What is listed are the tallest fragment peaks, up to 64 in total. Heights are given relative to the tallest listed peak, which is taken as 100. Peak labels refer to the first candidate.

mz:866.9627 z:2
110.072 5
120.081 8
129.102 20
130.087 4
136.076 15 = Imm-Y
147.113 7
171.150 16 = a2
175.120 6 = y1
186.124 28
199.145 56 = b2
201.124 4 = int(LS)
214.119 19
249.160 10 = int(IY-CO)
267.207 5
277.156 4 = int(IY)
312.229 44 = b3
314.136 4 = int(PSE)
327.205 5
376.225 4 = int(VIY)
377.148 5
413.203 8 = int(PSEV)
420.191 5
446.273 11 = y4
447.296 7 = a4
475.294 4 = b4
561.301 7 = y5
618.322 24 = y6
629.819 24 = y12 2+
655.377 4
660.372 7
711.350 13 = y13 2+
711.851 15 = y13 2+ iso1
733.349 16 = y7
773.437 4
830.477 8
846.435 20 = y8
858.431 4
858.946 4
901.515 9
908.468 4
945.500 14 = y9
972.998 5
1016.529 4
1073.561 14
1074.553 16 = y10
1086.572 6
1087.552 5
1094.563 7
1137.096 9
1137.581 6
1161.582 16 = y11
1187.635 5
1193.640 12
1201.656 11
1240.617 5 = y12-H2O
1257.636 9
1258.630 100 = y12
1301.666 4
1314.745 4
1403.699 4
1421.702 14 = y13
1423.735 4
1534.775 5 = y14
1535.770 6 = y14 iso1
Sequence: VVIYPSEVIDGDALSR
Confidence: secure
PTMs: none; Elemental formula: C77H125N19O26; Calculated monoisotopic mass: 1731.9043 Da; Error: +3.8 ppm; Matched intensity: 65%; Species: Methanococcus maripaludis; Neutral mass: 1731.911 Da

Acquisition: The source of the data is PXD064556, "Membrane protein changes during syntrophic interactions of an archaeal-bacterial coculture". Species in the dataset: Nitratidesulfovibrio vulgaris str. Hildenborough and Methanococcus maripaludis S2. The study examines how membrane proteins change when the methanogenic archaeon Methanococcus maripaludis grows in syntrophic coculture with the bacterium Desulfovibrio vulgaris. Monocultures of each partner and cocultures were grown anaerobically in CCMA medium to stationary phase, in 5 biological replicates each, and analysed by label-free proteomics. Proteolysis: trypsin. Instrument used: Orbitrap Exploris 480. Fragmentation used: HCD.